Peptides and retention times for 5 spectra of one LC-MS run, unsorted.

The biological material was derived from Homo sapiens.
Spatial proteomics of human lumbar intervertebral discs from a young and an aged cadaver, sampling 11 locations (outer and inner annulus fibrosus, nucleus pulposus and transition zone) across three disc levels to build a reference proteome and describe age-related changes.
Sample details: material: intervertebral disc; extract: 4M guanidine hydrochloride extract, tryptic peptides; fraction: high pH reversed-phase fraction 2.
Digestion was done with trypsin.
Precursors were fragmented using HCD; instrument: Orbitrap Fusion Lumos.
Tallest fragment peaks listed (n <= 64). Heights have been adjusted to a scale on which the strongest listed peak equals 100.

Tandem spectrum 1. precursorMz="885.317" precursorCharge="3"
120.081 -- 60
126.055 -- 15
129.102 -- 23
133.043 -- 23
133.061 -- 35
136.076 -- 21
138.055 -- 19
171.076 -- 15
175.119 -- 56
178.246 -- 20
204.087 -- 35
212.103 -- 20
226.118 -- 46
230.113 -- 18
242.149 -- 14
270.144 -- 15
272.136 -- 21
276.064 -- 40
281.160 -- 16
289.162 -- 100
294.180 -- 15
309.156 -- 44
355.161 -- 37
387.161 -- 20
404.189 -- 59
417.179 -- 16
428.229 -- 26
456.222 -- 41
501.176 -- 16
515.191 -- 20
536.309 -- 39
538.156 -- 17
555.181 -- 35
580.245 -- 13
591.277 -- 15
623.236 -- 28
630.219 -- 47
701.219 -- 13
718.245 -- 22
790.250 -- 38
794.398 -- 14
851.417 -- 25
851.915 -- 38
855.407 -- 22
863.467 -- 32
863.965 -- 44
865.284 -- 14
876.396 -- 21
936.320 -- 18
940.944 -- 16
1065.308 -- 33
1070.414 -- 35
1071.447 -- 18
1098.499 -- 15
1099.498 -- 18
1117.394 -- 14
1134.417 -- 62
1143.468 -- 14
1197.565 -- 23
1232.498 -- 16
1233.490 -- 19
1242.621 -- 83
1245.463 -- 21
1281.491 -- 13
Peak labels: 175.119 y1 +R, 289.162 y2 +N, 404.189 y3 +D, 555.181 y4 +C[Trioxidation], 718.245 y5 +Y, 865.284 y6 +M[Oxidation], 936.320 y7 +A, 1134.417 y9 +PT, 1281.491 y10 +F, 276.064 b2 +DC[Carbamidomethyl], 501.176 b4 +PQ, 630.219 b5 +E, 790.250 b6 +C[Carbamidomethyl], 1065.308 b8 +DC[Carbamidomethyl], 272.136 y2-NH3, 387.161 y3-NH3, 538.156 y4-NH3, 701.219 y5-NH3, 1070.414 y9-CH4SO, 1117.394 y9-NH3, 270.144 internal PTA, 309.156 internal PPN, 355.161 internal PQE, 417.179 internal PTAM[Oxidation], 456.222 internal PPNF, 515.191 internal C[Carbamidomethyl]PQE, 580.245 internal PTAM[Oxidation]Y, 120.081 imm F, 133.043 imm C(cam), 136.076 imm Y
Interpretation: DC[Carbamidomethyl]PQEC[Carbamidomethyl]DC[Carbamidomethyl]PPNFPTAM[Oxidation]YC[Trioxidation]DNR, 0.90
Eluted at 94.0 min

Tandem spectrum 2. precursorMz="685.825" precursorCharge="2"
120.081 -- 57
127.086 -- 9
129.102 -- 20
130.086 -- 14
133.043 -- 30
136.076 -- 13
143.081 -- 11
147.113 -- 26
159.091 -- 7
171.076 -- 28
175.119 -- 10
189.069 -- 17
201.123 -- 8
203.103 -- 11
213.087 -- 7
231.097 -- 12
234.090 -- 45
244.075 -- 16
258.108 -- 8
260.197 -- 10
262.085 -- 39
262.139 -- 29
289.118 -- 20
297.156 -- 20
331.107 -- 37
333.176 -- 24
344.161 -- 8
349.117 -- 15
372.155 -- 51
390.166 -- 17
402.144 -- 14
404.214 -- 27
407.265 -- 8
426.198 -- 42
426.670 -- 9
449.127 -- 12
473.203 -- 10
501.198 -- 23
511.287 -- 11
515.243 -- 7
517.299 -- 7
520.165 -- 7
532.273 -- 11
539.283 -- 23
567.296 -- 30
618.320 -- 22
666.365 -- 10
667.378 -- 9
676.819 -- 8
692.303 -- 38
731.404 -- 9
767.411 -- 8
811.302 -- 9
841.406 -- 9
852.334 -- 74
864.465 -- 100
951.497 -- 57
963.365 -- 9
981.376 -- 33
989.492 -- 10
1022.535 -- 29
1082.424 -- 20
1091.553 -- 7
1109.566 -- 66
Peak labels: 147.113 y1 +K, 260.197 y2 +L, 407.265 y3 +F, 567.296 y4 +C[Carbamidomethyl], 666.365 y5 +V, 767.411 y6 +T, 864.465 y7 +P, 951.497 y8 +S, 1022.535 y9 +A, 1109.566 y10 +S, 262.085 b2 +C[Carbamidomethyl]T, 349.117 b3 +S, 129.102 y1-H2O, 130.086 y1-NH3, 1091.553 y10-H2O, 244.075 b2-H2O, 331.107 b3-H2O, 402.144 b4-H2O, 133.043 a1, 234.090 a2, 676.819 precursor-H2O++, 201.123 internal TV, 120.081 imm F
Interpretation: C[Carbamidomethyl]TSASPTVC[Carbamidomethyl]FLK, 0.99
Eluted at 67.2 min

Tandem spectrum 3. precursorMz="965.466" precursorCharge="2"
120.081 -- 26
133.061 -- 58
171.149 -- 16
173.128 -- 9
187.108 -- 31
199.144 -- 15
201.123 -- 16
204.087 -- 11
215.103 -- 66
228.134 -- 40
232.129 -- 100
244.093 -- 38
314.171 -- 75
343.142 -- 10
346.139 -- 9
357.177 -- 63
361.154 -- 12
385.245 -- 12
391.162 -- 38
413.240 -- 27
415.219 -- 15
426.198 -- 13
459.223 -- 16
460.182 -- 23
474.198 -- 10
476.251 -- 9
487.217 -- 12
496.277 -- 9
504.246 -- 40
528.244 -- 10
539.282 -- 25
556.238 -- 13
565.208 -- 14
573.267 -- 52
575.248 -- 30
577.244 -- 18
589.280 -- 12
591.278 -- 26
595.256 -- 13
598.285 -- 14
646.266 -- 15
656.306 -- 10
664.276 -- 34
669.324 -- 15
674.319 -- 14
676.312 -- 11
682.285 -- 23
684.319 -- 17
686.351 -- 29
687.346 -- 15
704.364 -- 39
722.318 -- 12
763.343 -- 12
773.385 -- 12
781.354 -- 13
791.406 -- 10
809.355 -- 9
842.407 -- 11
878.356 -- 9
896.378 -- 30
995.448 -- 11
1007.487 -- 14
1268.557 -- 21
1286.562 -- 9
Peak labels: 133.061 y1 +N, 232.129 y2 +V, 228.134 b2 +IN, 357.177 b3 +E, 504.246 b4 +F, 591.278 b5 +S, 704.364 b6 +I, 1286.562 b11, 215.103 y2-NH3, 314.171 y3-NH3, 487.217 b4-NH3, 573.267 b5-H2O, 686.351 b6-H2O, 773.385 b7-H2O, 1007.487 b9-H2O, 1268.557 b11-H2O, 476.251 a4, 171.149 internal VV-CO, 173.128 internal SI-CO, 199.144 internal VV, 201.123 internal SI, 244.093 internal NE, 343.142 internal C[Carbamidomethyl]TV-H2O, 361.154 internal C[Carbamidomethyl]TV, 391.162 internal NEF, 413.240 internal VVDV, 415.219 internal TVVD, 120.081 imm F
Interpretation: INEFSISSFC[Carbamidomethyl]TVVDVVN, 0.99
Eluted at 152.1 min

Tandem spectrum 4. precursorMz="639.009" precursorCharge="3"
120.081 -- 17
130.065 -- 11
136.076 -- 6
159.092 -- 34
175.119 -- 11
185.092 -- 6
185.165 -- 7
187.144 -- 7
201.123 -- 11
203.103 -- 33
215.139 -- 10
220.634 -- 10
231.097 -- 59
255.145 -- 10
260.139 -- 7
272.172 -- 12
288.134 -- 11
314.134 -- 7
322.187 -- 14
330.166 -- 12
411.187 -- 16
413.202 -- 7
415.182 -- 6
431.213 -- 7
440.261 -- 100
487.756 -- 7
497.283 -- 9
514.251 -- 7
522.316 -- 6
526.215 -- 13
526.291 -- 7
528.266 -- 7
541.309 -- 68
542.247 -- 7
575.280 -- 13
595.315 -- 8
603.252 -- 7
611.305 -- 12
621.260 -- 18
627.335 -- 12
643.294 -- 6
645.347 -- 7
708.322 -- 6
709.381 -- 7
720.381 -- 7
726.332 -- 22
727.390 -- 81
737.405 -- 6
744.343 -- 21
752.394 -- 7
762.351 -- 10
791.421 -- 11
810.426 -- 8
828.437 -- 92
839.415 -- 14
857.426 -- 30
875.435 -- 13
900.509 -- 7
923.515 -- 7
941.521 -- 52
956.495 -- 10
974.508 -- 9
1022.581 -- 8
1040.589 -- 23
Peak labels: 175.119 y1 +R, 272.172 y2 +P, 440.261 y4 +PA, 220.634 y4++, 541.309 y5 +T, 727.390 y6 +W, 828.437 y7 +T, 941.521 y8 +I, 1040.589 y9 +V, 231.097 b2 +TE, 330.166 b3 +V, 431.213 b4 +T, 762.351 b7 +ETT, 875.435 b8 +I, 974.508 b9 +V, 255.145 y2-NH3, 709.381 y6-H2O, 810.426 y7-H2O, 923.515 y8-H2O, 1022.581 y9-H2O, 413.202 b4-H2O, 542.247 b5-H2O, 643.294 b6-H2O, 744.343 b7-H2O, 857.426 b8-H2O, 956.495 b9-H2O, 203.103 a2, 187.144 internal TI-CO, 201.123 internal VT, 215.139 internal TI, 260.139 internal TW-CO, 288.134 internal TW, 159.092 imm W
Interpretation: TEVTETTIVITWTPAPR, 0.99
Eluted at 117.6 min

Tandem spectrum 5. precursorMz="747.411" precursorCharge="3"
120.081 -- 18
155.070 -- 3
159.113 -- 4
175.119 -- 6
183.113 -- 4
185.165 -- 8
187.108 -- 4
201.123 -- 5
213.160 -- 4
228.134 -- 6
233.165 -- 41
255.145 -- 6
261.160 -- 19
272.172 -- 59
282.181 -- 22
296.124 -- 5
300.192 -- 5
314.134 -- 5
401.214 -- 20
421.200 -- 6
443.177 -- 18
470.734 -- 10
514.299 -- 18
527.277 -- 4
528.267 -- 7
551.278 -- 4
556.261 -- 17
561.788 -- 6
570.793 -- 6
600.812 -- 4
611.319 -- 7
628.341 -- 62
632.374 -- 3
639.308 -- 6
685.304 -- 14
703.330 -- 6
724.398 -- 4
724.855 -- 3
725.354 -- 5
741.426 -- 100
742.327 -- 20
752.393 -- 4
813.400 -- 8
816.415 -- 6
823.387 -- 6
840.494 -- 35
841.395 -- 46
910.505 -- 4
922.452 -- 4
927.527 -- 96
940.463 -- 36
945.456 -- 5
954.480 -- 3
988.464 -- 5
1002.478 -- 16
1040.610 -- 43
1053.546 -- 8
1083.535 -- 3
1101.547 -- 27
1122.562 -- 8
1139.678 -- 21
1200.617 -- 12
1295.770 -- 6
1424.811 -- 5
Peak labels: 175.119 y1 +R, 272.172 y2 +P, 401.214 y3 +E, 514.299 y4 +L, 628.341 y5 +N, 741.426 y6 +I, 840.494 y7 +V, 927.527 y8 +S, 1040.610 y9 +I, 1139.678 y10 +V, 1295.770 y12 +GV, 1424.811 y13 +Q[Deamidated], 261.160 b2 +FL, 703.330 b6, 816.415 b7 +I, 945.456 b8 +Q[Deamidated], 1002.478 b9 +G, 1101.547 b10 +V, 1200.617 b11 +V, 255.145 y2-NH3, 611.319 y5-NH3, 724.398 y6-NH3, 910.505 y8-NH3, 1083.535 b10-H2O, 233.165 a2, 159.113 internal SV-CO, 183.113 internal IS-H2O, 185.165 internal VI-CO, 187.108 internal SV, 201.123 internal IS, 213.160 internal VI, 228.134 internal IN, 282.181 internal VIS-H2O, 296.124 internal PSE-H2O, 300.192 internal VIS, 314.134 internal PSE, 443.177 internal PSEQ[Deamidated], 556.261 internal PSEQ[Deamidated]I, 685.304 internal PSEQ[Deamidated]IQ[Deamidated], 120.081 imm F
Interpretation: FLPSEQ[Deamidated]IQ[Deamidated]GVVISVINLEPR, 0.95
Eluted at 154.8 min